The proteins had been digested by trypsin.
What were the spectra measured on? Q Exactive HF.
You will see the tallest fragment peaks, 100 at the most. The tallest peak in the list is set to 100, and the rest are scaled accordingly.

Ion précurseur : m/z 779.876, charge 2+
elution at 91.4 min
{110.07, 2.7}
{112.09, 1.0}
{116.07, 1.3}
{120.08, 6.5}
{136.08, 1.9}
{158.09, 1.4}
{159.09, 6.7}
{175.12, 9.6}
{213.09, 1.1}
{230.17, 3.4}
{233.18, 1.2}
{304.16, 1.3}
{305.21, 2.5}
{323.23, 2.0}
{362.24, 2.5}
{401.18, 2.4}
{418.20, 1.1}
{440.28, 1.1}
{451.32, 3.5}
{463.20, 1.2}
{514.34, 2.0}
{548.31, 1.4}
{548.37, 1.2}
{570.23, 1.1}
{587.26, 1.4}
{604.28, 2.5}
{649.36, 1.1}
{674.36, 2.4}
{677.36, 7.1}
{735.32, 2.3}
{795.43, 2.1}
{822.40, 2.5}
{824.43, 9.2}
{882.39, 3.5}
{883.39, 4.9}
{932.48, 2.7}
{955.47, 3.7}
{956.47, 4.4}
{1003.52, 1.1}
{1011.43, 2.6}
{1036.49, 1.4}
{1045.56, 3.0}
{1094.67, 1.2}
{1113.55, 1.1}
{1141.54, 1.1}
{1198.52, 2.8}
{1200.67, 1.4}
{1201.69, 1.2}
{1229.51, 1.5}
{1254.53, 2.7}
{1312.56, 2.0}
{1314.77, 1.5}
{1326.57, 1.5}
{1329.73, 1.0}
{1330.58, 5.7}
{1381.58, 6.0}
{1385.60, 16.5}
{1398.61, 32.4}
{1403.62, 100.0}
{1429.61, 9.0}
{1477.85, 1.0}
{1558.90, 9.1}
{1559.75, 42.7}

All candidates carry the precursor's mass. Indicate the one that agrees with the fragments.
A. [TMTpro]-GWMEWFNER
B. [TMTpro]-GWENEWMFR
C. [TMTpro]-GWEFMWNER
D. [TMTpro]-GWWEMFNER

C

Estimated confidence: 99%
Peaks accounted for:
m/z 112.09: immonium R-NH3
m/z 120.08: immonium F
m/z 158.09: y1-NH3
m/z 159.09: immonium W
m/z 175.12: y1
m/z 304.16: y2
m/z 305.21: tag ion
m/z 362.24: b1
m/z 401.18: y3-NH3
m/z 418.20: y3
m/z 548.31: b2
m/z 587.26: y4-NH3
m/z 604.28: y4
m/z 649.36: a3
m/z 677.36: b3
m/z 735.32: y5
m/z 824.43: b4
m/z 882.39: y6
m/z 955.47: b5
m/z 956.47: b5 13C
m/z 1011.43: y7
m/z 1113.55: a6
m/z 1141.54: b6